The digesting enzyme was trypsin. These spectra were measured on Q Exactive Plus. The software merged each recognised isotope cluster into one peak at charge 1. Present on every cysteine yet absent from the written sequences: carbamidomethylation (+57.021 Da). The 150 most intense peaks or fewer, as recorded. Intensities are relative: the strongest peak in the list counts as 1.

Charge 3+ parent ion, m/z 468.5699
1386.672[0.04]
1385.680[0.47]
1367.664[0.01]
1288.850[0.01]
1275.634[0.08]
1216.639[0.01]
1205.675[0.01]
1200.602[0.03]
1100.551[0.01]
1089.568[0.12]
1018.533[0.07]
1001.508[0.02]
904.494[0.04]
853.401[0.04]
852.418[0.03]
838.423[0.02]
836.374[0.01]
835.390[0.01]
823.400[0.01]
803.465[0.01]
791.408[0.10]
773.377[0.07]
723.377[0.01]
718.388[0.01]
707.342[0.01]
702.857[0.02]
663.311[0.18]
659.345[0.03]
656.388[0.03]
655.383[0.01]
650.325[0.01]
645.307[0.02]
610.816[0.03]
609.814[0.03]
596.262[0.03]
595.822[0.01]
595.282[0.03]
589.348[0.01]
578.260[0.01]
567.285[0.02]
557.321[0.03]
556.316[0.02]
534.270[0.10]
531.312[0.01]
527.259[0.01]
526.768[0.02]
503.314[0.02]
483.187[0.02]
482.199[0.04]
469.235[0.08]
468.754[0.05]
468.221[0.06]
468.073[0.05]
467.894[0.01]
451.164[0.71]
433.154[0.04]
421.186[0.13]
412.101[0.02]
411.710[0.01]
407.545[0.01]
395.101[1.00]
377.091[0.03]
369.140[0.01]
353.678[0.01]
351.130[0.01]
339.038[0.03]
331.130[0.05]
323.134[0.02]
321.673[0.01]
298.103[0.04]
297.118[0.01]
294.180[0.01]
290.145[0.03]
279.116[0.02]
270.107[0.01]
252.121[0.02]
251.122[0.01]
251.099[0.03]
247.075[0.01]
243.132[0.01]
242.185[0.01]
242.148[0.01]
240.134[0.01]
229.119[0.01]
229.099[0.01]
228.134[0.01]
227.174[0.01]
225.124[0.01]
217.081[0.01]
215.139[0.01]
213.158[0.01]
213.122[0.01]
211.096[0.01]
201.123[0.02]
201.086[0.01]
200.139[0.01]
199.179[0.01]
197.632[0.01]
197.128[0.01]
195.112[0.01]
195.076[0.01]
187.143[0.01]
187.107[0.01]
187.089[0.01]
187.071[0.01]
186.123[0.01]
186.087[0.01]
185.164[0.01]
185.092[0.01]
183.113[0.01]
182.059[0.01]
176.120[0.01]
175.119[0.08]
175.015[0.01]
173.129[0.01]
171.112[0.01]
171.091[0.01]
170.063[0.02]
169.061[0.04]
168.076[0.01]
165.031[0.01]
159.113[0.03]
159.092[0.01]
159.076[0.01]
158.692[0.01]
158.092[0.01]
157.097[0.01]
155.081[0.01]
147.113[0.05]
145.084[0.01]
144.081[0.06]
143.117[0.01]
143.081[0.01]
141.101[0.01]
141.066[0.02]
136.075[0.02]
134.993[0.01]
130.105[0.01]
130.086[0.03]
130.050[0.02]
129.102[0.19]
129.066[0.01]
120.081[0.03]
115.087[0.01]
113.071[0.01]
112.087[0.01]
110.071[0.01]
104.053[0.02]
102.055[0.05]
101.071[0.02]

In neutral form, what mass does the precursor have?
M = (m/z − 1.00728) × 3 = 1402.688 Da.

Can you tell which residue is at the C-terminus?
Arginine, symbol R.

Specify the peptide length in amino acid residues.
Length: 12 residues.

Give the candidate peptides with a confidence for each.
QGEANLKEIMDR
Match confidence: 0.99

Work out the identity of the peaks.
175.119 -> y1 | 290.145 -> y2 | 421.186 -> y3 | 211.096 -> y3 2+ | 534.270 -> y4 | 663.311 -> y5 | 791.408 -> y6 | 904.494 -> y7 | 1018.533 -> y8 | 1089.568 -> y9 | 609.814 -> y10 2+ | 1275.634 -> y11 | 186.087 -> b2 | 645.307 -> y5-H2O | 1001.508 -> y8-NH3 | 1200.602 -> y10-H2O | 168.076 -> b2-H2O | 169.061 -> b2-NH3 | 297.118 -> b3-H2O | 298.103 -> b3-NH3 | 369.140 -> b4-NH3 | 482.199 -> b5-H2O | 483.187 -> b5-NH3 | 595.282 -> b6-H2O | 596.262 -> b6-NH3 | 723.377 -> b7-H2O | 852.418 -> b8-H2O | 853.401 -> b8-NH3 | 101.071 -> a1 | 158.092 -> a2 | 102.055 -> Imm-E | 104.053 -> Imm-M | 112.087 -> Imm-R-NH3 | 176.120 -> y1 iso1 | 187.089 -> b2 iso1

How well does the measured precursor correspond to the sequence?
m/z calculated: 468.5698. Resulting error: +0.3 ppm.